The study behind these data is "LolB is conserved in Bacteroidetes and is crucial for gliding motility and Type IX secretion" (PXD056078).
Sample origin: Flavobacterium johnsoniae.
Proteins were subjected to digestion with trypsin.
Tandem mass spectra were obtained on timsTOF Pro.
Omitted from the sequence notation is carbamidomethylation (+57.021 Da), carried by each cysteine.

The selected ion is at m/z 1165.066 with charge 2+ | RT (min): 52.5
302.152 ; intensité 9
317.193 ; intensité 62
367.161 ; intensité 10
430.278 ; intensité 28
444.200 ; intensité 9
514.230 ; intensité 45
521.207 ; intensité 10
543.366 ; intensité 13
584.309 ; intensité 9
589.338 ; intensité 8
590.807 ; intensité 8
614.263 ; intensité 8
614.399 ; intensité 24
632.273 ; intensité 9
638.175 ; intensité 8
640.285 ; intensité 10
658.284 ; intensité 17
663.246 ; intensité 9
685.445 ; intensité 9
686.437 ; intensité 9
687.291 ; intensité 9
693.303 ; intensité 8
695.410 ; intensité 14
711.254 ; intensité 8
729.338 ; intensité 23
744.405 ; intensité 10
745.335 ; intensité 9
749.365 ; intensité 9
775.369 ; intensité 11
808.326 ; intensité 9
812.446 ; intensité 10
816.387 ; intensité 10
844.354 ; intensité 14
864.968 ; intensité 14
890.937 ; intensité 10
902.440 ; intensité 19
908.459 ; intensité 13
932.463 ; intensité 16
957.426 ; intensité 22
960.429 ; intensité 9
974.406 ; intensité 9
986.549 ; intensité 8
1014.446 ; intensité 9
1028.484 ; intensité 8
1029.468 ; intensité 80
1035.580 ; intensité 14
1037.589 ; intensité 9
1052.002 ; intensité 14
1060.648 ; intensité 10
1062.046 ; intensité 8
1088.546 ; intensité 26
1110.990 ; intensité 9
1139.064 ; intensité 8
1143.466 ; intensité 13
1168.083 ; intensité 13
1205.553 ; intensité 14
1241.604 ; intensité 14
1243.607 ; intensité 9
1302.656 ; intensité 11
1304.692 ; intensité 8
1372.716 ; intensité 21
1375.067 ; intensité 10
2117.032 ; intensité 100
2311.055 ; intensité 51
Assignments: [(317.19, "y3 +AAR"), (430.28, "y4 +I"), (543.37, "y5 +L"), (614.40, "y6 +A"), (685.45, "y7 +A"), (1088.55, "y10 +CNE"), (1372.72, "y13 +ANV"), (908.46, "y18^2"), (2117.03, "y21 +PGF"), (367.16, "b4"), (514.23, "b5 +F"), (658.28, "b7 +SG"), (844.35, "b9 +AD"), (957.43, "b10 +I"), (1028.48, "b11 +A"), (1241.60, "b13 +NV"), (640.29, "b7-H2O"), (302.15, "int PGF")]
Interpretation: [-17.0265]-QTPGFSGADIANVCNEAALIAAR
Certainty: high, 99%
Chemical formula: C99H157N29O34S | Share of listed intensity explained: 43% | Backbone bonds with an ion: 13 of 22 | From protein: ATP-dependent zinc metalloprotease FtsH (ftsH, A0A1J7BSN8) | Location: 393-415 | Precursor neutral mass: 2328.117 Da | Order not shown by the fragments: Q1-T2, P3-G4, S6-G7, A8-D9, N12-V13, C14-E16, A21-R23